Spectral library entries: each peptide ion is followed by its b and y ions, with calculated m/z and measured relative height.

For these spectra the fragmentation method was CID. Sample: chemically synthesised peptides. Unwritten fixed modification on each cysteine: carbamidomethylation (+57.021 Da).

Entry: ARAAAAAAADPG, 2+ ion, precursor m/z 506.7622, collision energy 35
840.43|1000 (b10); 173.09|340 (y2); 725.41|180 (b9); 420.72|170 (b10^2+)
469.25|150 (b11^2+); 288.12|120 (y3); 583.33|80 (b7); 654.37|70 (b8)
430.19|60 (y5); 327.69|50 (b8^2+); 363.21|30 (b9^2+); 359.16|20 (y4)
441.26|20 (b5); 471.24|20 (y11^2+); 512.29|20 (b6)

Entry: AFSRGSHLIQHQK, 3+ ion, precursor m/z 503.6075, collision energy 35
428.72|1000 (b8^2+); 653.37|881 (y5); 372.18|831 (b7^2+); 617.83|763 (b11^2+)
681.85|678 (b12^2+); 743.36|627 (b7); 485.27|508 (b9^2+); 540.29|390 (y4)
383.73|305 (y6^2+); 549.30|305 (b10^2+); 766.46|305 (y6); 495.78|254 (y8^2+)
645.85|254 (y11^2+); 412.23|220 (y3); 452.26|203 (y7^2+); 719.39|119 (y12^2+)
1097.59|119 (b10); 275.17|102 (y2); 462.25|102 (b4); 606.30|102 (b6)
856.44|102 (b8); 524.29|85 (y9^2+); 969.53|85 (b9); 327.19|51 (y5^2+)
147.11|34 (y1); 219.11|34 (b2); 306.14|34 (b3); 519.27|34 (b5)
602.34|34 (y10^2+)

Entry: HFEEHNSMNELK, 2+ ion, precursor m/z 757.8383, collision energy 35
628.24|1000 (b10^2+); 689.31|920 (y11^2+); 1230.54|820 (y10); 684.79|600 (b11^2+)
972.46|430 (y8); 285.13|400 (b2); 1255.48|370 (b10); 1101.50|360 (y9)
835.40|300 (y7); 680.28|280 (b5); 721.35|220 (y6); 543.22|200 (b4)
794.32|180 (b6); 563.72|150 (b9^2+); 1012.39|140 (b8); 1377.61|140 (y11)
260.20|130 (y2); 1368.56|130 (b11); 503.28|90 (y4); 634.32|90 (y5)
389.24|80 (y3); 1126.44|80 (b9); 414.18|70 (b3); 397.66|60 (b6^2+)
881.35|60 (b7); 551.25|50 (y9^2+); 441.18|30 (b7^2+); 486.73|30 (y8^2+)
615.77|30 (y10^2+); 506.70|20 (b8^2+)